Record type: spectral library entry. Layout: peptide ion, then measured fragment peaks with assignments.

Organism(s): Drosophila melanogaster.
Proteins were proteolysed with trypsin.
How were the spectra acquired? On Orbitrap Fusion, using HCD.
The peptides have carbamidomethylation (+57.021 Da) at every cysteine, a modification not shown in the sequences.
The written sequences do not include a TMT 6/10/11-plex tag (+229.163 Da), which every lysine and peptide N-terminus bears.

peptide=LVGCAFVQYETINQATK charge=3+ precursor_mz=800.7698
110.071	54;
120.081	67 <Imm-F>;
136.075	70 <Imm-Y>;
146.627	12;
155.142	13;
175.119	15;
227.964	55;
228.134	23 <int(VQ)>;
230.170	100 <intact tag>;
230.911	13;
275.755	15;
292.129	26 <int(QY)>;
310.218	14;
360.609	13;
376.275	58 <y1>;
393.956	12;
402.998	15;
473.251	12;
477.324	56 <y2>;
506.907	13;
538.372	13;
548.360	51 <y3>;
624.747	11;
631.376	17 <a4>;
657.170	12;
659.376	23 <b4>;
662.944	18;
676.420	18 <y4>;
688.336	29;
702.417	26 <a5>;
730.412	70 <b5>;
737.236	15;
756.408	15;
773.431	17 <y5-NH3>;
790.464	57 <y5>;
812.323	14;
849.483	25 <a6>;
877.479	81 <b6>;
904.546	15;
976.549	41 <b7>;
1004.595	15 <y7>;
1088.616	18;
1104.604	62 <b8>;
1446.732	14;
1555.508	22;
2103.665	14
Confidence: high, 99%

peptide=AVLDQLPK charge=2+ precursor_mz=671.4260
110.071	57;
120.044	6;
120.081	12;
133.043	6;
136.075	22;
146.060	26;
158.092	9;
167.082	6;
173.149	8;
174.055	8;
175.119	24;
176.159	12;
186.153	7;
188.159	9;
191.081	14;
214.118	6;
227.957	17;
229.166	7;
230.170	100 <intact tag>;
273.212	10 <a1>;
276.167	9;
289.207	6;
301.207	30 <b1>;
317.203	13;
329.237	11;
372.280	6 <a2>;
376.276	22 <y1>;
400.276	19 <b2>;
402.291	6;
430.287	31;
435.243	9;
447.313	6;
473.328	61 <y2>;
491.282	17;
501.315	6;
513.359	9 <b3>;
529.310	30;
531.335	9;
548.278	10;
559.329	33;
572.354	16;
576.355	43;
582.337	8;
586.412	7 <y3>;
600.348	32;
604.367	13;
628.386	37 <b4>;
643.392	13;
645.411	8;
662.321	15;
662.422	6 <prec-H2O++>;
728.449	6 <a5>;
732.423	23;
749.402	22;
756.444	30 <b5>;
822.353	6;
823.353	8;
833.342	6;
841.537	7 <a6>;
869.529	10 <b6>;
936.397	10;
1149.499	6;
1150.509	9;
1183.725	7
Confidence: high, 99%

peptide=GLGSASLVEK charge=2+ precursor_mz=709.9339
143.393	6;
159.867	5;
162.133	6;
171.699	4;
173.149	5;
181.144	5;
186.152	9;
188.159	7;
189.714	6;
227.955	11;
227.965	14;
230.170	100 <intact tag>;
248.180	6;
259.196	11 <a1>;
287.191	26 <b1>;
372.281	13 <a2>;
376.275	47 <y1>;
400.276	18 <b2>;
457.298	12 <b3>;
499.642	6;
505.318	47 <y2>;
516.335	12 <a4>;
544.330	22 <b4>;
587.371	12 <a5>;
604.386	26 <y3>;
615.363	28 <b5>;
647.335	7;
659.394	11;
694.931	9;
700.929	16 <prec-H2O++>;
702.398	58 <b6>;
717.469	15 <y4>;
787.486	17 <a7>;
797.469	9 <b7-H2O>;
804.505	26 <y5>;
815.483	45 <b7>;
827.763	6;
860.836	6;
875.536	7 <y6>;
914.550	39 <b8>;
945.729	5;
962.574	8 <y7>;
970.590	5;
1019.594	18 <y8>;
1043.593	29 <b9>;
1061.599	12;
1132.679	12 <y9>;
1189.698	19;
1260.736	52;
1263.745	23;
1264.739	28;
1381.088	6
Confidence: high, 99%

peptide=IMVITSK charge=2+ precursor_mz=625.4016
110.071	6;
136.075	6;
159.133	2;
173.149	6;
175.156	2;
176.160	7;
185.165	2;
186.153	4;
188.159	5;
197.128	2;
203.121	3 <int(MV-CO)>;
227.957	5;
229.167	2;
229.185	2;
230.170	100 <intact tag>;
231.116	4 <int(MV)>;
234.502	2;
245.131	2;
246.155	2;
305.182	2;
315.259	32 <a1>;
316.168	3;
330.234	3;
342.270	2;
343.254	35 <b1>;
344.201	2 <int(MVI)>;
358.230	4;
376.275	14 <y1>;
406.229	3;
438.264	2;
443.317	3;
446.299	4 <a2>;
463.307	18 <y2>;
474.294	37 <b2>;
526.355	4;
545.367	11 <a3>;
554.349	5;
562.318	6;
564.355	27 <y3>;
573.363	36 <b3>;
597.391	2;
603.388	4;
642.303	2;
658.452	2 <a4>;
677.439	28 <y4>;
686.446	21 <b4>;
697.387	2;
725.382	4;
743.465	2;
749.422	3;
769.482	3 <b5-H2O>;
776.506	17 <y5>;
778.346	2;
787.492	9 <b5>;
824.453	3;
856.513	3 <b6-H2O>;
874.525	2 <b6>;
892.535	2;
907.546	26 <y6>;
1020.630	8;
1091.669	24;
1094.678	16;
1095.856	2;
1221.228	2
Confidence: high, 99%

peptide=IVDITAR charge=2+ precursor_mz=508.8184
112.087	14 <Imm-R-NH3>;
113.071	7;
115.087	8;
116.071	13;
143.118	12;
158.092	40 <y1-NH3>;
171.112	6;
175.119	100 <y1>;
176.160	5;
186.153	4;
188.159	5;
199.180	4;
201.123	4;
215.102	5;
227.959	8;
229.129	7 <y2-NH3>;
230.170	67 <intact tag>;
246.156	6 <y2>;
258.144	9;
273.211	10;
274.157	5;
300.155	4;
310.188	5;
315.259	12 <a1>;
328.198	6;
330.177	4 <y3-NH3>;
343.254	16 <b1>;
344.194	4;
345.197	46;
345.224	74;
376.275	16;
416.250	8;
430.286	17;
442.323	7 <b2>;
443.225	7;
447.313	9;
458.281	30;
460.287	43 <y4>;
486.806	5;
489.360	4;
529.333	6;
557.349	76 <b3>;
559.320	5;
560.398	8;
571.365	11;
575.314	6 <y5>;
642.401	9;
670.434	15 <b4>;
672.369	33;
672.413	5;
673.482	7;
674.383	11 <y6>;
729.397	35;
753.471	8 <b5-H2O>;
771.481	9 <b5>;
788.509	4;
814.485	4;
841.482	5;
858.465	8;
858.516	13;
859.497	17;
860.548	11;
862.555	6;
863.551	7
Confidence: high, 98%

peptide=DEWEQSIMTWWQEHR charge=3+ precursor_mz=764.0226
110.071	34 <Imm-H>;
111.807	10;
117.419	11;
117.683	11;
117.905	13;
120.081	45;
136.076	15;
143.118	13;
143.191	11;
155.600	11;
159.092	100 <Imm-W>;
173.128	19 <int(SI-CO)>;
175.119	61 <y1>;
176.160	13;
194.480	10;
201.124	14 <int(SI)>;
213.419	11;
227.956	29;
227.966	21;
230.170	28 <intact tag>;
232.610	13;
243.609	11;
250.954	13;
270.125	10;
295.151	15 <y2-NH3>;
307.663	11;
312.177	39 <y2>;
312.193	11;
316.666	16;
340.877	9;
370.249	11;
376.276	47;
455.344	12;
461.818	11;
462.207	11;
474.240	30 <b2>;
508.251	10;
569.278	24 <y4>;
657.376	14;
660.319	48 <b3>;
717.263	10;
755.359	45 <y5>;
761.368	15 <a4>;
789.362	72 <b4>;
911.180	13;
917.422	30 <b5>;
941.437	28 <y6>;
972.537	13;
986.440	36 <b6-H2O>;
1004.455	35 <b6>;
1042.488	40 <y7>;
1066.565	12;
1173.525	34 <y8>;
1219.446	10;
1481.124	12
Confidence: high, 99%